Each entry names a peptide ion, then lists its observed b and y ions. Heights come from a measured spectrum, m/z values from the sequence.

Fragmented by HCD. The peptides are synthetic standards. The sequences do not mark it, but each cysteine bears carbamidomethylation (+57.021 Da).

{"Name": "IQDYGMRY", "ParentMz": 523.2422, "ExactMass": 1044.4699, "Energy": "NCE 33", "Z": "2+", "peak_list": [[182.081,30,"y1"],[242.150,170,"b2"],[338.182,60,"y2"],[345.157,30,"y5(2+)"],[357.177,70,"b3"],[466.700,10,"y7(2+)"],[469.223,50,"y3"],[526.244,330,"y4"],[689.308,540,"y5"],[804.334,1000,"y6"],[932.393,330,"y7"]]}

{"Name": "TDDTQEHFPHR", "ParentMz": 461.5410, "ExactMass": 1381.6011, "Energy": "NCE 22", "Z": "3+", "peak_list": [[175.119,20,"y1"],[217.082,210,"b2"],[332.109,30,"b3"],[347.183,20,"y5(2+)"],[409.231,110,"y3"],[411.704,20,"y6(2+)"],[414.162,10,"b7(2+)"],[475.733,30,"y7(2+)"],[526.257,160,"y8(2+)"],[556.299,40,"y4"],[583.771,1000,"y9(2+)"],[641.284,570,"y10(2+)"],[693.358,10,"y5"]]}

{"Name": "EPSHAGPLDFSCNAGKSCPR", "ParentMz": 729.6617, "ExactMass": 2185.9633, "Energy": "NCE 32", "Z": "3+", "peak_list": [[175.119,86,"y1"],[227.103,103,"b2"],[272.172,207,"y2"],[324.168,17,"y5(2+)"],[352.679,103,"y6(2+)"],[388.198,138,"y7(2+)"],[432.202,138,"y3"],[445.219,138,"y8(2+)"],[451.194,52,"b4"],[452.712,34,"b9(2+)"],[519.234,741,"y4"],[522.231,138,"b5"],[525.234,207,"y9(2+)"],[568.750,207,"y10(2+)"],[569.762,34,"b11(2+)"],[642.285,517,"y11(2+)"],[647.329,190,"y5"],[699.798,224,"y12(2+)"],[704.351,965,"y6"],[775.388,466,"y7"],[789.389,34,"b8"],[804.867,414,"y14(2+)"],[833.377,1000,"y15(2+)"],[868.896,672,"y16(2+)"],[889.431,396,"y8"],[904.416,138,"b9"],[937.425,121,"y17(2+)"],[980.941,155,"y18(2+)"],[1029.468,34,"y19(2+)"],[1049.462,276,"y9"],[1136.494,259,"y10"],[1283.562,103,"y11"]]}

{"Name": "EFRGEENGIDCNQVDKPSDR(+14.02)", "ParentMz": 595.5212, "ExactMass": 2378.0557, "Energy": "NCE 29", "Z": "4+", "peak_list": [[189.135,40,"y1"],[431.688,20,"b7(2+)"],[449.870,20,"y11(3+)"],[460.199,30,"b8(2+)"],[479.751,20,"y8(2+)"],[487.565,10,"y12(3+)"],[488.246,140,"y4"],[536.773,70,"y9(2+)"],[616.341,60,"y5"],[616.788,150,"y10(2+)"],[619.283,20,"b5"],[674.302,1000,"y11(2+)"],[730.844,90,"y12(2+)"],[748.326,60,"b6"],[759.354,100,"y13(2+)"],[816.376,30,"y14(2+)"],[830.437,30,"y7"],[862.369,50,"b7"],[919.390,220,"b8"]]}

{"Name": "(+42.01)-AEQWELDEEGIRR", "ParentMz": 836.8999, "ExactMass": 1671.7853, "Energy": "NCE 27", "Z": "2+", "peak_list": [[175.119,510,"y1"],[243.098,240,"b2"],[371.156,540,"b3"],[380.209,910,"y6(2+)"],[494.265,450,"y8(2+)"],[501.326,300,"y4"],[557.235,590,"b4"],[558.786,90,"y9(2+)"],[630.368,270,"y5"],[651.826,210,"y10(2+)"],[686.278,450,"b5"],[715.855,800,"y11(2+)"],[759.411,1000,"y6"],[780.376,120,"y12(2+)"],[799.362,160,"b6"],[874.438,150,"y7"],[987.522,130,"y8"],[1229.496,100,"b10"],[1498.681,170,"b12"]]}

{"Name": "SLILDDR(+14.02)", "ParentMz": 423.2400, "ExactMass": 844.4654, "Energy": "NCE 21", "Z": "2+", "peak_list": [[189.135,30,"y1"],[201.123,560,"b2"],[304.162,150,"y2"],[314.207,190,"b3"],[323.182,270,"y5(2+)"],[379.724,10,"y6(2+)"],[419.188,300,"y3"],[427.292,10,"b4"],[532.273,770,"y4"],[645.357,1000,"y5"]]}

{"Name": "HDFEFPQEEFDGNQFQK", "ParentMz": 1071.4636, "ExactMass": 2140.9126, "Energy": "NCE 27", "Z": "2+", "peak_list": [[147.113,30,"y1"],[253.093,570,"b2"],[275.171,70,"y2"],[400.162,180,"b3"],[422.240,100,"y3"],[529.204,530,"b4"],[550.298,50,"y4"],[664.341,20,"y5"],[676.273,920,"b5"],[721.363,330,"y6"],[733.831,70,"y12(2+)"],[807.365,70,"y13(2+)"],[836.390,90,"y7"],[860.847,60,"b14(2+)"],[901.384,90,"b7"],[934.382,30,"b15(2+)"],[983.458,140,"y8"],[1030.427,120,"b8"],[1112.501,110,"y9"],[1159.469,130,"b9"],[1241.543,90,"y10"],[1306.537,30,"b10"],[1369.602,20,"y11"],[1421.564,150,"b11"],[1466.655,1000,"y12"],[1592.629,30,"b13"],[1613.723,230,"y13"],[1720.687,50,"b14"],[1742.766,70,"y14"],[1867.756,60,"b15"],[1889.834,140,"y15"]]}

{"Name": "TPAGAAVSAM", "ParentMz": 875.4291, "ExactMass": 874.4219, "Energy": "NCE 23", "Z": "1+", "peak_list": [[270.145,10,"b3"],[308.127,10,"y3"],[327.166,20,"b4"],[398.203,140,"b5"],[407.196,20,"y4"],[469.241,410,"b6"],[478.233,20,"y5"],[549.270,10,"y6"],[568.309,1000,"b7"],[606.292,60,"y7"],[655.341,310,"b8"],[677.329,40,"y8"],[726.378,420,"b9"],[774.381,40,"y9"]]}

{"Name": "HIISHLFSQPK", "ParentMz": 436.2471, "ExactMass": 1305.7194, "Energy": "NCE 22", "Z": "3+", "peak_list": [[147.113,110,"y1"],[244.166,260,"y2"],[251.150,170,"b2"],[294.666,770,"b5(2+)"],[351.208,530,"b6(2+)"],[360.208,140,"y6(2+)"],[424.742,140,"b7(2+)"],[428.737,80,"y7(2+)"],[451.266,110,"b4"],[459.256,530,"y4"],[468.259,60,"b8(2+)"],[472.253,90,"y8(2+)"],[528.795,450,"y9(2+)"],[532.288,190,"b9(2+)"],[585.338,370,"y10(2+)"],[588.325,560,"b5"],[606.325,1000,"y5"],[701.409,120,"b6"],[719.409,380,"y6"]]}

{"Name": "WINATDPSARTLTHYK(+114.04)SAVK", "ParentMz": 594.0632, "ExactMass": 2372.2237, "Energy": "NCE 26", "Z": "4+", "peak_list": [[147.113,180,"y1"],[246.181,30,"y2"],[300.171,200,"b2"],[404.250,50,"y4"],[405.229,40,"y6(2+)"],[414.214,70,"b3"],[473.759,40,"y7(2+)"],[524.283,30,"y8(2+)"],[558.309,1000,"y14(3+)"],[596.651,40,"y15(3+)"],[630.334,130,"y16(3+)"],[646.388,110,"y5"],[654.013,220,"y17(3+)"],[657.334,30,"b16(3+)"],[686.345,230,"b17(3+)"],[692.027,510,"y18(3+)"],[714.367,70,"b13(2+)"],[729.722,60,"y19(3+)"],[743.047,50,"b19(3+)"],[788.434,50,"y13(2+)"],[809.452,150,"y6"],[836.960,1000,"y14(2+)"],[894.474,270,"y15(2+)"],[944.997,500,"y16(2+)"],[946.510,110,"y7"],[980.516,150,"y17(2+)"],[985.498,90,"b16(2+)"],[1037.537,120,"y18(2+)"]]}